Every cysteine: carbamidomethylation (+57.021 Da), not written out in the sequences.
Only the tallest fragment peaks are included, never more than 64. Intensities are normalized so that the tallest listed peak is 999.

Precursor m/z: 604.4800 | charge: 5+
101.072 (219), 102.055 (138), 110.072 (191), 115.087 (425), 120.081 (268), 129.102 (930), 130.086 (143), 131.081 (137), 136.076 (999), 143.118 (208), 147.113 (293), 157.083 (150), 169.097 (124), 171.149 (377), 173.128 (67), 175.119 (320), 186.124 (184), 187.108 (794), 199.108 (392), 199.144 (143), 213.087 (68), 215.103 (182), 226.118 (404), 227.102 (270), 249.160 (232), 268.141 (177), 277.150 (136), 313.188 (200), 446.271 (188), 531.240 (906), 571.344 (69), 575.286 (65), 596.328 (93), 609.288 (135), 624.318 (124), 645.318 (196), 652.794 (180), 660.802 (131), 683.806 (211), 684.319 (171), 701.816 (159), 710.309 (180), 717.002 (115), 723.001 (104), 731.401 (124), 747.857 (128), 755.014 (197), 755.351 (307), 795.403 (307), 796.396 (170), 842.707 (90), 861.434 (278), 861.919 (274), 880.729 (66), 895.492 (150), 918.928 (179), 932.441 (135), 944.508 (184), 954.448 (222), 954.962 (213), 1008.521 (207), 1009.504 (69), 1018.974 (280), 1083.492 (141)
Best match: KEASDPQPEEADGGLKSWRESCDSALR - 0.90
Modifications: only the fixed ones
Molecular formula: C124H196N38O48S
Mass error: -4.9 ppm
Protein match: F-actin-capping protein subunit alpha-1 (CAPZA1, P52907)
Organism: Homo sapiens
Measured neutral mass: 3017.364 Da
Annotated peaks: 531.240 b5, 175.119 y1, 755.351 p⁴⁺, 795.403 y13-H2O²⁺, 1018.974 y18²⁺, 954.448 y17²⁺, 101.072 immonium Q, 683.806 y11²⁺, 755.014 y20³⁺, 446.271 y4, 918.928 y16²⁺, 1083.492 y19²⁺, 102.055 immonium E, 747.857 y12²⁺

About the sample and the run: The specimen is from Homo sapiens. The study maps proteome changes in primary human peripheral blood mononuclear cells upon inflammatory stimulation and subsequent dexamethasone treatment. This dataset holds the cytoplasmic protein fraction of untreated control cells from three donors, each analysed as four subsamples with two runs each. The sample: material: peripheral blood mononuclear cells; treatment: untreated control; extract: cytoplasmic proteins; method: LC-MS/MS, Q Exactive. The proteins had been digested by trypsin. Peptide fragmentation: HCD.